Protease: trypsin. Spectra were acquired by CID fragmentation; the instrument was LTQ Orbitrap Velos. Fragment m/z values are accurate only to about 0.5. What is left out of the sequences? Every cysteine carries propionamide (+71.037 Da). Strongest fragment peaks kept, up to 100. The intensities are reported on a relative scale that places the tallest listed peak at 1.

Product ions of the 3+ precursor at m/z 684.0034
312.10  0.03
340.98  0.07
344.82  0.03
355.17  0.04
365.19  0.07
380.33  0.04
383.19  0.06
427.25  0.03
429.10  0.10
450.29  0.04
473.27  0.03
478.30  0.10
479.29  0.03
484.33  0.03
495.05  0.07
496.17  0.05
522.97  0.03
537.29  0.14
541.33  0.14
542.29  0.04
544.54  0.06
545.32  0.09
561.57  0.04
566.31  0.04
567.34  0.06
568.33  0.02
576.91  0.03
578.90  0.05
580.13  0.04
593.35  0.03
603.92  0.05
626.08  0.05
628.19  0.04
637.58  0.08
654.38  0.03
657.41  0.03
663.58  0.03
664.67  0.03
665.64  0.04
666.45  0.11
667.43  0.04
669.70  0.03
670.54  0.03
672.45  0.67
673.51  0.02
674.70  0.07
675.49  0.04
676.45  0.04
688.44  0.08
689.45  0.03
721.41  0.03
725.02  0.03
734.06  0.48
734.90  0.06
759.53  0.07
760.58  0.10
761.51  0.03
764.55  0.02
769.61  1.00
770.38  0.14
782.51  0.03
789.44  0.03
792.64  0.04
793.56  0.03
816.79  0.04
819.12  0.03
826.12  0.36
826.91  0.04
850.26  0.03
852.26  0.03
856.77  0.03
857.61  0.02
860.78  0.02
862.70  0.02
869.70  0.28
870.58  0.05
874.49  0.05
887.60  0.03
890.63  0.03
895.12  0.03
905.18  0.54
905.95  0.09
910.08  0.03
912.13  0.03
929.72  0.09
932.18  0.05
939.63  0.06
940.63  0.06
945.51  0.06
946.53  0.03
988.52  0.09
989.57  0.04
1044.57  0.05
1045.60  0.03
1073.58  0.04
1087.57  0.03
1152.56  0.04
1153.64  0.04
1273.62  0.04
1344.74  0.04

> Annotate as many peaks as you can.
484.33 y4
541.33 y5
542.29 y5 iso1
545.32 y15-18^3 or y15-17^3
567.34 b6-17
568.33 b6-17 iso1
676.45 y12^2
688.44 y6
689.45 y6 iso1
734.06 y13^2
759.53 y7
760.58 y14-18^2
769.61 y14^2
826.12 y15^2
869.70 y16^2
874.49 y8
905.18 y17^2
929.72 b18-18^2
988.52 y9
989.57 y9 iso1
1087.57 y10

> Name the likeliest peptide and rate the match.
QLASLADTYVNDAFGTAHR - firm

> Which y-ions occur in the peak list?
y4, y5, y6, y7, y8, y9, y10, y12, y13, y14, y15, y16 and y17.